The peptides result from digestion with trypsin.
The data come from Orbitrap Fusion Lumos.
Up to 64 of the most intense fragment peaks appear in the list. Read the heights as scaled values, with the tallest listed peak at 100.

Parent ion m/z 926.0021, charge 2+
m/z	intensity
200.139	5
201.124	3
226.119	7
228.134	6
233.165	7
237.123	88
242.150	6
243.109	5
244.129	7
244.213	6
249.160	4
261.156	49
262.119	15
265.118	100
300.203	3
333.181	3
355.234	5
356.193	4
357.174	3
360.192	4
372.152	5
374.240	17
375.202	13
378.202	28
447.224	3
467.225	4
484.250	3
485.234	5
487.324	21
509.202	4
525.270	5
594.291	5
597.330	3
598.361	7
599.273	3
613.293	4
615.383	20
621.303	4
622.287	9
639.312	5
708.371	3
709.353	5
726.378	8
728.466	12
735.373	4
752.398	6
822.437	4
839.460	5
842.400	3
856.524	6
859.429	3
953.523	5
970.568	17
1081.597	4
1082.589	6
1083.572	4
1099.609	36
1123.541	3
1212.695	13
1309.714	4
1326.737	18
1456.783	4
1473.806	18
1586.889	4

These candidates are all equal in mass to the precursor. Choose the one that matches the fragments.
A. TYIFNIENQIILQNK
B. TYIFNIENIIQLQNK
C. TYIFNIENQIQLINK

Selected: C, TYIFNIENQIQLINK. Series b and y, matched ions: 16 for A, 13 for B and 18 for C.

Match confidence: 99%
Fragment ions:
261.156	y2
374.240	y3
487.324	y4
615.383	y5
728.466	y6
856.524	y7
970.568	y8
1099.609	y9
1212.695	y10
1326.737	y11
1473.806	y12
1586.889	y13
265.118	b2
378.202	b3
525.270	b4
639.312	b5
752.398	b6
1123.541	b9
244.129	y2-NH3
598.361	y5-NH3
1081.597	y9-H2O
1082.589	y9-NH3
1309.714	y11-NH3
1456.783	y12-NH3
360.192	b3-H2O
621.303	b5-H2O
622.287	b5-NH3
735.373	b6-NH3
237.123	a2
200.139	int(NI-CO)
228.134	int(NI)
242.150	int(QI)
243.109	int(NQ)
262.119	int(FN)
355.234	int(IQL)
356.193	int(NQI)
357.174	int(NIE)
372.152	int(ENQ)
375.202	int(IFN)
484.250	int(NQIQ)
485.234	int(IENQ)